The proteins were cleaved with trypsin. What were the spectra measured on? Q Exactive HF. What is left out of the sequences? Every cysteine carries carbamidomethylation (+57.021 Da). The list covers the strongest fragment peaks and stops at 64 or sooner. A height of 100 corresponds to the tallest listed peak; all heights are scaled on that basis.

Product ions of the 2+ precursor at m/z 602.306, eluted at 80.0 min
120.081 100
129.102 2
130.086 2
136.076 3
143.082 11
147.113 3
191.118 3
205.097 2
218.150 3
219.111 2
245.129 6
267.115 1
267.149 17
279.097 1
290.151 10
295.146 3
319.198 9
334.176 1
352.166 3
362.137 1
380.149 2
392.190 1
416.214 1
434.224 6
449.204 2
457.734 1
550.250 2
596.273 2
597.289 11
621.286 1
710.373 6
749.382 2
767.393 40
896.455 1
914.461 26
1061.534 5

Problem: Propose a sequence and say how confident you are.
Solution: AAFFGLYDTAK (99%)

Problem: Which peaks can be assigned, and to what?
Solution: Imm-F 120.08, y1-18 129.10, y1-17 130.09, Imm-Y 136.08, b2 143.08, y1 147.11, internal AF-28 191.12, internal FG 205.10, y2 218.15, internal AF 219.11, internal FF-28 267.15, internal YD 279.10, b3 290.15, internal FF 295.15, y3 319.20, internal GLY 334.18, internal FFG 352.17, y4-18 416.21, y4 434.22, internal GLYD 449.20, y8^2 457.73, y5 597.29, y6 710.37, y7-18 749.38, y7 767.39, y8-18 896.46, y8 914.46, y9 1061.53